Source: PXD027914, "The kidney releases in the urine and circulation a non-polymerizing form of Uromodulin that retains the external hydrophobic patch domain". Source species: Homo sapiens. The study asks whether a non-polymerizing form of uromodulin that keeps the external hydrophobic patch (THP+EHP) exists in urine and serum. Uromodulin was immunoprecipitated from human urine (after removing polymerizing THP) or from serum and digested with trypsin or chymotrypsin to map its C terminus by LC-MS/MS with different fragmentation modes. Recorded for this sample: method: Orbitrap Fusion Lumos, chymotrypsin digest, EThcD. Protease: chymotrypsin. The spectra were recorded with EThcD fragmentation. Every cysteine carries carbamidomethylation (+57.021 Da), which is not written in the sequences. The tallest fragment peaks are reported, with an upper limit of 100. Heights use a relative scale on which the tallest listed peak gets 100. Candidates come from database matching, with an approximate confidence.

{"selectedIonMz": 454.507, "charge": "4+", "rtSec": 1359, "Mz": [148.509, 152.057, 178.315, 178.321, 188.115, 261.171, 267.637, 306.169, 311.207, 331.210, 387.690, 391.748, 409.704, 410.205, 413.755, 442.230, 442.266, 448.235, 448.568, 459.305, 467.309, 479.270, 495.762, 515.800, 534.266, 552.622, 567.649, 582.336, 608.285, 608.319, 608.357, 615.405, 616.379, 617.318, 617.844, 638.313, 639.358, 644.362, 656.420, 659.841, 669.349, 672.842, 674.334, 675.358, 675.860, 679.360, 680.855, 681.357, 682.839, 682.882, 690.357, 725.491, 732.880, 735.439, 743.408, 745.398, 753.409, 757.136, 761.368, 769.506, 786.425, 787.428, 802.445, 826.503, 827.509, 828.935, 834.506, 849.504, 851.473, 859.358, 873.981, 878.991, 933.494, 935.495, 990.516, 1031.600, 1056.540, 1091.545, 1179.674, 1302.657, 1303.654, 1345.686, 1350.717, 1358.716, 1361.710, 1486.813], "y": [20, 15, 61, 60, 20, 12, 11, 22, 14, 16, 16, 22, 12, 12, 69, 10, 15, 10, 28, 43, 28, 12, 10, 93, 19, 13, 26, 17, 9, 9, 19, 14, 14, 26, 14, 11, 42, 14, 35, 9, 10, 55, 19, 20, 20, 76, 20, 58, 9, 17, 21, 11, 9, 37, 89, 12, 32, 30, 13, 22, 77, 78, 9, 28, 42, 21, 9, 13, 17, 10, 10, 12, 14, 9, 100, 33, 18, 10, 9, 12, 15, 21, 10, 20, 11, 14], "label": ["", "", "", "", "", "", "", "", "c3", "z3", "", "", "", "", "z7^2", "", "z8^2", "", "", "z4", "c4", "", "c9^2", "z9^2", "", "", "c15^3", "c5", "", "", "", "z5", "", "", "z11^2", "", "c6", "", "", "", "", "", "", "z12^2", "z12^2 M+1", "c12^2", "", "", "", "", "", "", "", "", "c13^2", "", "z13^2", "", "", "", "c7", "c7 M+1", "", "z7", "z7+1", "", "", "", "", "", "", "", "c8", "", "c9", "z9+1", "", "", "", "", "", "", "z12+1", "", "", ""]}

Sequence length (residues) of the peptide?
It contains 16 residues.

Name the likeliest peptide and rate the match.
VPPRDGFFGNPRKSKL (confidence 99%)